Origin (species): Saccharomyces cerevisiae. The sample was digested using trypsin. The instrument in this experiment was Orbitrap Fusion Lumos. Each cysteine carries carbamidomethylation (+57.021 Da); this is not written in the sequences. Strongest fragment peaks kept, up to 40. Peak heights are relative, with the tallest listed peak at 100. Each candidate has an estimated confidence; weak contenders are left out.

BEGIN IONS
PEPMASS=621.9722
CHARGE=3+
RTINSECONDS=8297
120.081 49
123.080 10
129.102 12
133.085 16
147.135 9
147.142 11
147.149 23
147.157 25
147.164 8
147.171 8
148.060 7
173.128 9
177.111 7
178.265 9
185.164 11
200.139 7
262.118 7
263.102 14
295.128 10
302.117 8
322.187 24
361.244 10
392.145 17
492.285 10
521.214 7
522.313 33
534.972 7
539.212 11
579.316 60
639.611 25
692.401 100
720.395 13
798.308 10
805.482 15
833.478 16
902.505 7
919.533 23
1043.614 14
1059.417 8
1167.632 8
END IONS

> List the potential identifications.
FDEFMAGFNIISMTLK (confidence 99%)

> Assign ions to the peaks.
immonium F at 120.081 | y1-H2O at 129.102 | int. FN at 262.118 | b2 at 263.102 | y3 at 361.244 | b3 at 392.145 | y4 at 492.285 | b4 at 539.212 | y5 at 579.316 | y6 at 692.401 | b7 at 798.308 | y7 at 805.482 | y8-NH3 at 902.505 | y8 at 919.533 | b9 at 1059.417

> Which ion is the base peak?
What appears at m/z 692.401 is y6, namely the last 6 residues (ISMTLK), charge 1+.

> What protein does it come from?
Structural maintenance of chromosomes protein 4 (SMC4, Q12267), residues 1264 to 1279.

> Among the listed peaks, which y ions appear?
y3, y4, y5, y6, y7 and y8.

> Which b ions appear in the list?
b2, b3, b4, b7 and b9.